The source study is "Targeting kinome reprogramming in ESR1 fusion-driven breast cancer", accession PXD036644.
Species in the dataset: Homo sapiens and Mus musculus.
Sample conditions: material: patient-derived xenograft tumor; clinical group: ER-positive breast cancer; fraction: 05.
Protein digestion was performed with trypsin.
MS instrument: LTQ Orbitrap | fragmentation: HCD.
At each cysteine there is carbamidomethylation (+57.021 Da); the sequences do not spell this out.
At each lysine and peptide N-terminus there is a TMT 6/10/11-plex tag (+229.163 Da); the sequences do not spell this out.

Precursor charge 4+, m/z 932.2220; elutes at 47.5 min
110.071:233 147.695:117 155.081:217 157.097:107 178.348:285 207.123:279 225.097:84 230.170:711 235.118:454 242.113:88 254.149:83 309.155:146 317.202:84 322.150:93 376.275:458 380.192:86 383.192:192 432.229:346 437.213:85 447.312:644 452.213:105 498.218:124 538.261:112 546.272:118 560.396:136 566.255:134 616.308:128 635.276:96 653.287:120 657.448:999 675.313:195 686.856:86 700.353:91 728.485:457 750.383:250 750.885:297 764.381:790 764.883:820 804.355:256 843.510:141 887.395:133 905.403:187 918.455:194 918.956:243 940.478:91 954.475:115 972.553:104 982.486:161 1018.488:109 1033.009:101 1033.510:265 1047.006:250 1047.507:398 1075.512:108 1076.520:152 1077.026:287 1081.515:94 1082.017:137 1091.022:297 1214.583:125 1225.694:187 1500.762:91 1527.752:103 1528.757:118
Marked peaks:
imm H	110.071
internal PG	155.081
internal GV	157.097
internal PH-CO	207.123
internal HS	225.097
whole tag	230.170
internal PH	235.118
internal SPG	242.113
internal PGV	254.149
internal PPN	309.155
b1	317.202
internal SPH	322.150
y1	376.275
internal PPNA	380.192
internal PGVE	383.192
b2	432.229
internal QPPN	437.213
y2	447.312
internal PGVED	498.218
b3	546.272
y3	560.396
internal PPNAGE	566.255
b9++	616.308
y4	657.448
b4	675.313
b11++	700.353
y5	728.485
b12++	764.381
b12++ isotope	764.883
b5	804.355
y6	843.510
b6-H2O	887.395
b6	905.403
b15++	918.455
b15++ isotope	918.956
y7	972.553
b17++	982.486
b7	1018.488
b18++	1047.006
a8	1047.507
b8	1075.512
b19-H2O++	1081.515
b19-NH3++	1082.017
b9-NH3	1214.583
y10	1225.694
b12	1527.752
b12 isotope	1528.757
Candidates:
  SDNEETLGRPAQPPNAGESPHSPGVEDAPIAK: 0.99
Modifications: only the fixed ones
Bond coverage: 22 of 31
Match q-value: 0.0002
Protein: LIM domain and actin-binding protein 1 (Lima1, Q9ERG0)
Position in protein: 467-498
Measured neutral mass: 3724.859 Da